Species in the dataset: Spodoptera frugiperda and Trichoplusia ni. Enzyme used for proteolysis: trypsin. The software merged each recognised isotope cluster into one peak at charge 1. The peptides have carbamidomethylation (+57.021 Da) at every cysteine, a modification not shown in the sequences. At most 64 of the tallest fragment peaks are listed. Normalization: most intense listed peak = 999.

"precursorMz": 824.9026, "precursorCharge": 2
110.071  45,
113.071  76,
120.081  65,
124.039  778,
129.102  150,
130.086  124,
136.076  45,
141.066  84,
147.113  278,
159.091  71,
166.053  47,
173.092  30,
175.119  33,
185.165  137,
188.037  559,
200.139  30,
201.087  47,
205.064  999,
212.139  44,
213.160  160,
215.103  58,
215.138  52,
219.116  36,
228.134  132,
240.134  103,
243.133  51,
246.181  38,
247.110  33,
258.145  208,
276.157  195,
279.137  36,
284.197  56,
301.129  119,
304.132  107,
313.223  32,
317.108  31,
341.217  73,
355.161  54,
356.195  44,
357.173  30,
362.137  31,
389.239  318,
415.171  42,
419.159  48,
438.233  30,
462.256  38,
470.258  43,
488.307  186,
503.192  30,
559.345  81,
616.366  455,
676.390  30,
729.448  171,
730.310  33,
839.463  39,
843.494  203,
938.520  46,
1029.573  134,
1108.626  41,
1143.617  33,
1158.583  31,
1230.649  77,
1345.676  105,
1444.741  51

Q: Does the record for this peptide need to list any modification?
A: Yes, the peptide bears oxidation on M2.

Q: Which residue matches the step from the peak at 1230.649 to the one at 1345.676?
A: The difference is 115.027, which corresponds to aspartate (D), residue mass 115.027.

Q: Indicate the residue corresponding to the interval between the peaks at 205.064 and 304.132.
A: gap=99.068; residue=valine (V); residue mass=99.068

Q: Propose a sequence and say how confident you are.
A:
* GM(+15.99)VDSNWNIGAVLEK	99%

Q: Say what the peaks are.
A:
y1-H2O: 129.102
y1-NH3: 130.086
b2-CH4SO: 141.066
y1: 147.113
immonium W: 159.091
internal VL-CO: 185.165
internal NI-CO: 200.139
b2: 205.064
internal VL: 213.160
internal VD: 215.103
internal LE-CO: 215.138
internal M(+15.99)V-CO: 219.116
internal NI: 228.134
b3-CH4SO: 240.134
internal LE: 243.133
internal M(+15.99)V: 247.110
y2-H2O: 258.145
y2: 276.157
internal AVL: 284.197
internal NW: 301.129
b3: 304.132
internal DSN: 317.108
internal IGAV: 341.217
b4-CH4SO: 355.161
internal NIGA: 356.195
internal M(+15.99)VD: 362.137
y3: 389.239
internal NWN: 415.171
b4: 419.159
y4: 488.307
internal DSNW: 503.192
y5: 559.345
y6: 616.366
y7: 729.448
y8: 843.494
y9: 1029.573
y10: 1143.617
y11: 1230.649
y12: 1345.676
y13: 1444.741

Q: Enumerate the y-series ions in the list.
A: y1, y2, y3, y4, y5, y6, y7, y8, y9, y10, y11, y12 and y13.

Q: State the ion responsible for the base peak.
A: The peak at m/z 205.064 is the ion b2, which here means the first 2 residues (GM), charge 1+.